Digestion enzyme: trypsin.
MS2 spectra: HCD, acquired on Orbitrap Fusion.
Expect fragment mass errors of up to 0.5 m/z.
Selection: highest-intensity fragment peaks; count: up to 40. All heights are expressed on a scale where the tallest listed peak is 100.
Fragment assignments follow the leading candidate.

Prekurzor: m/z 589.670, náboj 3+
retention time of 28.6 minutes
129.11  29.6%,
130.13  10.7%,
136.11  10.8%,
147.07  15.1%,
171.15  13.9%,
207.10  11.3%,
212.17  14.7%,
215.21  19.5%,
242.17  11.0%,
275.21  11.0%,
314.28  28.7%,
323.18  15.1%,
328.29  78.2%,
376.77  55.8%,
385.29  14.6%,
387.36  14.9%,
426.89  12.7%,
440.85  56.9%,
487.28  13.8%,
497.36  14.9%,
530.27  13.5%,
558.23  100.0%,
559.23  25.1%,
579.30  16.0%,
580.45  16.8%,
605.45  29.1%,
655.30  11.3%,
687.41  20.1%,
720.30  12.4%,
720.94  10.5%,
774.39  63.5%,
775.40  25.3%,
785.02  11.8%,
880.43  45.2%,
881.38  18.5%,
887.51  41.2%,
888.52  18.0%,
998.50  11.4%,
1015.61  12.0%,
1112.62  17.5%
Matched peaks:
m/z 558.23: b5
m/z 328.29: b6^2 or a3
m/z 774.39: y7
m/z 440.85: b8^2
m/z 376.77: b7^2
m/z 880.43: b8
m/z 887.51: y8
m/z 129.11: y1-H2O
m/z 605.45: y11^2
m/z 775.40: y7 iso1
m/z 559.23: b5 iso1
m/z 687.41: y6
m/z 881.38: b8 iso1
m/z 888.52: y8 iso1
m/z 1112.62: y10
m/z 147.07: y1
m/z 497.36: b9^2
m/z 487.28: y4
m/z 530.27: a5
m/z 1015.61: y9
m/z 998.50: y9-NH3
m/z 655.30: b6
m/z 275.21: y2
Call: [Acetyl]-GQKMAPPQISAEVLKK, 0.55; or another sequence or form, 0.45
Neutral mass: 1765.988 Da